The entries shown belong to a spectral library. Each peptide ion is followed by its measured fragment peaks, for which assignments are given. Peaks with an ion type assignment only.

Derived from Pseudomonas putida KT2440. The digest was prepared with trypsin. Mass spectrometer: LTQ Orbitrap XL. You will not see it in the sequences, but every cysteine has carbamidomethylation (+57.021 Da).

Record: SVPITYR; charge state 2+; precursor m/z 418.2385
* 70.066|88.39 <immonium P>
* 72.081|76.55 <immonium V>
* 86.097|100.00 <immonium L/I>
* 136.076|16.12 <immonium Y>
* 159.113|67.23 <a2+>
* 175.119|55.82 <y1+>
* 187.108|9.22 <b2+>
* 325.187|78.90 <y5++>
* 338.181|11.11 <y2+>
* 439.230|37.72 <y3+>
* 552.308|4.38 <y4+>
* 649.368|40.48 <y5+>
Confidence: confident